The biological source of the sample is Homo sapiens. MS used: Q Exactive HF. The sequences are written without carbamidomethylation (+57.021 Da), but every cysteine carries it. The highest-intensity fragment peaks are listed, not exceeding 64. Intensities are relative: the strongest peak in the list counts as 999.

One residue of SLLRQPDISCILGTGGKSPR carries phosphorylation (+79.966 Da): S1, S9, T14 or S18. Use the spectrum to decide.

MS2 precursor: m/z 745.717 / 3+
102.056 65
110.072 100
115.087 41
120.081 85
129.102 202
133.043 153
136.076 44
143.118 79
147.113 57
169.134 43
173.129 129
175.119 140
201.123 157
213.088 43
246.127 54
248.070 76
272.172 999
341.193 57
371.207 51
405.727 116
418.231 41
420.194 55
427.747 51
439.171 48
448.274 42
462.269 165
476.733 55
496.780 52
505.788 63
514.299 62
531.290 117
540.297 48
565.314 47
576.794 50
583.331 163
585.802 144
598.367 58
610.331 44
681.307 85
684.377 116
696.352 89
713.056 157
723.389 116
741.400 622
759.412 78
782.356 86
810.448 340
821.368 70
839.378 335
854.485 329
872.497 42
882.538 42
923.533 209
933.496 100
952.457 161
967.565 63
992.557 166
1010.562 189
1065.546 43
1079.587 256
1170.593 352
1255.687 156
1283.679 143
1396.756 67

When tested against y3 at 439.171 and y6 at 681.307, the placement at S18 holds and the placement at T14 does not. A fit to y8 at 839.378, b9 at 1010.562 and b10 at 1170.593 is obtained with S18 and not with S9. Evidence: b7 at 810.448, y8 at 839.378 and b10 at 1170.593. Fits S18. Does not fit S1. Result: site S18, SLLRQPDISCILGTGGKS[Phospho]PR.

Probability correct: 0.99
Peak assignments:
175.119 y1
272.172 y2
439.171 y3
681.307 y6
782.356 y7
839.378 y8
420.194 y8^2
952.457 y9
476.733 y9^2
1065.546 y10
201.123 b2
598.367 b5
810.448 b7
405.727 b7^2
923.533 b8
462.269 b8^2
1010.562 b9
505.788 b9^2
1170.593 b10
585.802 b10^2
1283.679 b11
1396.756 b12
341.193 y3-H3PO4
583.331 y6-H3PO4
684.377 y7-H3PO4
741.400 y8-H3PO4
821.368 y8-H2O
371.207 y8-H3PO4^2
854.485 y9-H3PO4
427.747 y9-H3PO4^2
967.565 y10-H3PO4
992.557 b9-H2O
496.780 b9-H2O^2
576.794 b10-H2O^2
933.496 b18-H3PO4^2
173.129 a2
1255.687 a11
713.056 precursor-H3PO4^3
213.088 PD internal
248.070 SC internal
133.043 imm. C(cam)